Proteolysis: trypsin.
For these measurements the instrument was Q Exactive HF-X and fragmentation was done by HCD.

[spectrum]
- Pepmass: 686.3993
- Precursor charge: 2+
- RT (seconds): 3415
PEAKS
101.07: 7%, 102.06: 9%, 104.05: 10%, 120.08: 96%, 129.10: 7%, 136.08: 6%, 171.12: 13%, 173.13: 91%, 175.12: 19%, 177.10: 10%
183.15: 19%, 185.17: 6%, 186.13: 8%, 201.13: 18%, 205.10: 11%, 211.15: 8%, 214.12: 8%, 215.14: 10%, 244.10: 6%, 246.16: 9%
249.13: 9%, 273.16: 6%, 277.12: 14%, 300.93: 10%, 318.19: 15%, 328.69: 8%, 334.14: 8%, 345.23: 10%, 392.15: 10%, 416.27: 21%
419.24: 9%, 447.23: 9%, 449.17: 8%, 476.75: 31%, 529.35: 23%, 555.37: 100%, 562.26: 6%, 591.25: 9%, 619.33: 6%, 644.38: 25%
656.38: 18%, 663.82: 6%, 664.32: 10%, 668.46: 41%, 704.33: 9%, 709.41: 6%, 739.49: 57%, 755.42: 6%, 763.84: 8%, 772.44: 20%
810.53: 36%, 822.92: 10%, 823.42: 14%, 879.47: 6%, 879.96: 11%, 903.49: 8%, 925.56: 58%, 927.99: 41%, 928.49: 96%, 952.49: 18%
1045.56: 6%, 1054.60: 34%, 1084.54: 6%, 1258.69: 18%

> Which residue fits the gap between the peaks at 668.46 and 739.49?
The gap comes to 71.03. The residue that fits is alanine (A), residue mass 71.04.

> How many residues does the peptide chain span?
Peptide length = 13 residues.

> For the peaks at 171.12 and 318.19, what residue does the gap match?
The difference is 147.07, which corresponds to phenylalanine (F), residue mass 147.07.

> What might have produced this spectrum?
IGFEDAALPVIAR
ID confidence: high
Runners-up: none

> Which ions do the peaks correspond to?
mz,ion
102.06,imm. E
120.08,imm. F
171.12,b2
175.12,y1
177.10,internal GF-CO
183.15,internal LP-CO
205.10,internal GF
211.15,internal LP
246.16,y2
249.13,internal FE-CO
277.12,internal FE
318.19,b3
334.14,internal GFE
392.15,internal FED
419.24,a4
447.23,b4
449.17,internal GFED
555.37,y5
562.26,b5
668.46,y6
704.33,b7
739.49,y7
810.53,y8
925.56,y9
1054.60,y10
1258.69,y12